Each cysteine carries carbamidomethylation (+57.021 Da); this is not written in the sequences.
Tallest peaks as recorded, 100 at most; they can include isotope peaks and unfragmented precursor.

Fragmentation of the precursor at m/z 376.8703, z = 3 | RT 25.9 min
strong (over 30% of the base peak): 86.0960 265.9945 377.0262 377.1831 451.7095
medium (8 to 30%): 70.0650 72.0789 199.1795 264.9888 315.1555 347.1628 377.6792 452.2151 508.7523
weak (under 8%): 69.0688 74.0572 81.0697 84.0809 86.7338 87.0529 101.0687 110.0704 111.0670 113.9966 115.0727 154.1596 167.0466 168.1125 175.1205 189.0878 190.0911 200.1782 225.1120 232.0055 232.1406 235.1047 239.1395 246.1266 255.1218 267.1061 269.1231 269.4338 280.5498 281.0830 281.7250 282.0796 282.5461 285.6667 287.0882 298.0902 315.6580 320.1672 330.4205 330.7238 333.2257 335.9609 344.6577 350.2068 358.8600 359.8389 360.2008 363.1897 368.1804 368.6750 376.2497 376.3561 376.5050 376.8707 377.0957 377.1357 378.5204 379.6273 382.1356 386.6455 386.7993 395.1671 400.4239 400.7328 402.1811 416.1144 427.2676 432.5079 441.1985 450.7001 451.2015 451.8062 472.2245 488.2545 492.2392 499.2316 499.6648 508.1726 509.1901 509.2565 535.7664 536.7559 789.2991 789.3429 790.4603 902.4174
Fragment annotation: 175.1205 y1 +R | 492.2392 y4 +EST | 315.1555 y5 2+ +H | 789.3429 y6 +C | 395.1671 y6 2+ | 902.4174 y7 +L | 451.7095 y7 2+ | 199.1795 a2 | 86.0960 imm L/I | 110.0704 imm H | 315.6580 y5 2+ M+1 | 452.2151 y7 2+ M+1
Rank 1: LILCHESTR, probability 90%
Modifications: only the fixed ones
Precursor mass error: +11.8 ppm
Explained intensity: 27%
Bonds covered: 5 of 8
Protein: DUF1611 domain-containing protein (HFX_2661, I3R7X9)
Protein positions: 253-261
Species: Haloferax mediterranei
Precursor neutral mass: 1127.589 Da
Order not fixed by the main ion series: E6-T8

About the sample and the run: Origin (species): Haloferax mediterranei ATCC 33500. Sample details: strain: R-4 (ATCC 33500); material: membrane fraction (detergent micelles); genotype: wild type; treatment: anaerobic with 50 mM nitrate (denitrifying); time: 6 days anaerobic incubation; medium: 20% salt water with 0.5% yeast extract; extract: Triton X-100 solubilised membrane proteins; method: reversed-phase peptide LC, positive ESI QTOF, Auto MS/MS. Digestion protease: trypsin. Fragmentation: CID.